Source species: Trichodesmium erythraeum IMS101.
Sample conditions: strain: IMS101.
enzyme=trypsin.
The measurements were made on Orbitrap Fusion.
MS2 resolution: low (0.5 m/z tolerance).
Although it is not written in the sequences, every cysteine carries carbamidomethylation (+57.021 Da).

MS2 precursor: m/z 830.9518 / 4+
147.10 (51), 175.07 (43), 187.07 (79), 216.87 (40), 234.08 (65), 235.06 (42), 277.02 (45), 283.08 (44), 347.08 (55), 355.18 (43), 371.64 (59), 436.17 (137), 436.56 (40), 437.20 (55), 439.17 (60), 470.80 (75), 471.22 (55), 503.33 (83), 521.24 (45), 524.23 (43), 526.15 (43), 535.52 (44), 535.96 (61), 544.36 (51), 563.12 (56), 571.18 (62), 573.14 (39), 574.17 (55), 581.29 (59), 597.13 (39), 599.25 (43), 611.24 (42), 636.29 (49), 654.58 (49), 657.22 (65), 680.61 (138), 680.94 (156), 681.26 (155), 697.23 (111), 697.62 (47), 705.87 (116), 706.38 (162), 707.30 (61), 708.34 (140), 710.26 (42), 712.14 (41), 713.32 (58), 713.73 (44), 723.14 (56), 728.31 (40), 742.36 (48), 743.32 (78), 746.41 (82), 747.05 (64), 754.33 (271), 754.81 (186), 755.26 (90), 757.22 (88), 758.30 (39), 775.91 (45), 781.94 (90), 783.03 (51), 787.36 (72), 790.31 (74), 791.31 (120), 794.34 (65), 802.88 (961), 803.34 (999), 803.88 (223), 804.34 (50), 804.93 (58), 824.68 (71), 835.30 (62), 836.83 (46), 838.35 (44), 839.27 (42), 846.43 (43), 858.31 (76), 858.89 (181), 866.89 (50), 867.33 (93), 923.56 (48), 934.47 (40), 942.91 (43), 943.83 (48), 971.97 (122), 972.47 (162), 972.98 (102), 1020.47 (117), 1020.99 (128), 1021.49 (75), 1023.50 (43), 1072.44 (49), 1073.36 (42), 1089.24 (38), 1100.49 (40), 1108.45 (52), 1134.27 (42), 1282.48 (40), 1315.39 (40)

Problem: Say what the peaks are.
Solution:
- 175.07: y1
- 636.29: y6
- 846.43: y8
- 706.38: y13++
- 754.33: y14++
- 803.34: y15++
- 867.33: y16++
- 972.47: y18++
- 1020.99: y19++
- 680.94: y19+++
- 611.24: b5
- 708.34: b6
- 503.33: b9++
- 858.89: b15++
- 787.36: b7-H2O

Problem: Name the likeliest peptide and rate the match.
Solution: YDFQGPPSLEFPPLQPPPPITRPIPPAPVR (prob. 0.99)

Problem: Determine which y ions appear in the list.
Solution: y1, y6, y8, y13, y14, y15, y16, y18 and y19.